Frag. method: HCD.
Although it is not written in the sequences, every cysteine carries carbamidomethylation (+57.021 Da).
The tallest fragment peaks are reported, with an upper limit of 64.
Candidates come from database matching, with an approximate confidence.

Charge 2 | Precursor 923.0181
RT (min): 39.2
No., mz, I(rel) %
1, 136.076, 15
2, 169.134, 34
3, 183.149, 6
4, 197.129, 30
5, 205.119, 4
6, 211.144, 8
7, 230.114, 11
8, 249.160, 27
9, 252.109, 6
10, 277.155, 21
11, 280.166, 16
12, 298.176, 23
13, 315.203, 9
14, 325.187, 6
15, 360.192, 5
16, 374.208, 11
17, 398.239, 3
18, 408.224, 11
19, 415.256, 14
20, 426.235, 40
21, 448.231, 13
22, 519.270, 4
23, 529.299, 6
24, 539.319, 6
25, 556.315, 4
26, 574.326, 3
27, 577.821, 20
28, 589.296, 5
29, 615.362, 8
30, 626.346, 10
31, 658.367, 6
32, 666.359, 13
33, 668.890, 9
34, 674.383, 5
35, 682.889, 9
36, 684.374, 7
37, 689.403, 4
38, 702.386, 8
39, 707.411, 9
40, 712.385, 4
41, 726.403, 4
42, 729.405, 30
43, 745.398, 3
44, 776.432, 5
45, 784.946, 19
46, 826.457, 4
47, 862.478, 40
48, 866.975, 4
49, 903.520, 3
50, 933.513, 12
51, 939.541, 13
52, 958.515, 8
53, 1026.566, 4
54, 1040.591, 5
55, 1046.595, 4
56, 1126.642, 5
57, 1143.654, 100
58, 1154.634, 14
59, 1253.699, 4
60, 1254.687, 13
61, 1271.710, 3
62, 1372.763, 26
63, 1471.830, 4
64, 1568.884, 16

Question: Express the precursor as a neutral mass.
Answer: Neutral mass: 1844.022 Da; formula: (m/z − 1.00728) × 2.

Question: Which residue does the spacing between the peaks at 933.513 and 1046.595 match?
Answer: Gap: 113.082 | Match: leucine or isoleucine (L/I) | Residue mass: 113.084

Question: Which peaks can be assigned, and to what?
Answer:
1143.654	y11
862.478	y8
426.235	internal-PVTQ
169.134	internal-PV-CO
197.129	internal-PV
249.160	a2
1372.763	y13
298.176	internal-PVT
277.155	b2
784.946	y15²⁺
1568.884	y15
280.166	internal-PVT-H2O
136.076	immonium Y
415.256	y4
666.359	y6
1254.687	y12-NH3
448.231	internal-PVHN
933.513	y9
230.114	internal-TQ
374.208	b3
702.386	b6
615.362	internal-PLAPVH
211.144	internal-PL
684.374	b6-H2O
325.187	internal-NPI
529.299	y5
183.149	internal-PL-CO
252.109	internal-HN
658.367	internal-PVHNPI
360.192	internal-YPV
776.432	y15-NH3²⁺
1253.699	y12-H2O
205.119	y2
1046.595	y10
1471.830	y14
556.315	b5-H2O
574.326	b5
1271.710	y12

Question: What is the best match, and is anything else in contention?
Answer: {"IYPVTQPLAPVHNPISV": 0.99}

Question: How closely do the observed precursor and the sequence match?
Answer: Calculation gives m/z 923.0171, hence an error of +1.1 ppm.

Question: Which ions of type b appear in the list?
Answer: b2, b3, b5 and b6.

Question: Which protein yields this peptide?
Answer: Beta-casein (CSN2, P05814), residues 210 to 226.

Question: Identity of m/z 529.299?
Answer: m/z: 529.299 | Ion: y5 | Description: the last 5 residues (NPISV), charge 1+